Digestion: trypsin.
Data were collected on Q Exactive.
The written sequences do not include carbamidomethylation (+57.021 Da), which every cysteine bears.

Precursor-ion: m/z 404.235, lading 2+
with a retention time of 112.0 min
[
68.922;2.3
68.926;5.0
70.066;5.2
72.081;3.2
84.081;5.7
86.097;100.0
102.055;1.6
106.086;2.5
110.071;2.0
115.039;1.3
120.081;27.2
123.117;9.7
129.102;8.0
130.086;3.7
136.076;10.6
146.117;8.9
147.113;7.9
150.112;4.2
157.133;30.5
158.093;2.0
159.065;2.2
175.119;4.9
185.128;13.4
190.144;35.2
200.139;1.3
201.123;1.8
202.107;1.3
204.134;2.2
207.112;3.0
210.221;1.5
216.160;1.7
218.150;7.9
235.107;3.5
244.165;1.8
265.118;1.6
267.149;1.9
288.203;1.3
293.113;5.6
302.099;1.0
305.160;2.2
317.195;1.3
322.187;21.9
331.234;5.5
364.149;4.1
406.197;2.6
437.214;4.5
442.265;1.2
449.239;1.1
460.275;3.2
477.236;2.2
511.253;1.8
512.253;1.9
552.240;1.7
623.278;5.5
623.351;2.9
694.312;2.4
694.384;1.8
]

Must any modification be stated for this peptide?
None.

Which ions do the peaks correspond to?
- y1 +K, 147.113
- y2 +A, 218.150
- y3 +L, 331.234
- y4 +E, 460.275
- y6 +AY, 694.384
- b2 +LA, 185.128
- b4 +YE, 477.236
- y1-H2O, 129.102
- y1-NH3, 130.086
- y2-H2O, 200.139
- y2-NH3, 201.123
- y4-H2O, 442.265
- a2, 157.133
- a4, 449.239
- internal AY-CO, 207.112
- internal AY, 235.107
- internal YE-CO, 265.118
- internal YE, 293.113
- internal AYE, 364.149
- internal YEL, 406.197
- immonium K-NH3, 84.081
- immonium L/I, 86.097
- immonium E, 102.055
- immonium Y, 136.076

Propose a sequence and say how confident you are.
LAYELAK
Reliability: 0.99
Another precursor seems to contribute: LAADDFR (2+), giving y1 175.119, y2 322.187, y3 437.214, y4 552.240, y5 623.278, y6 694.312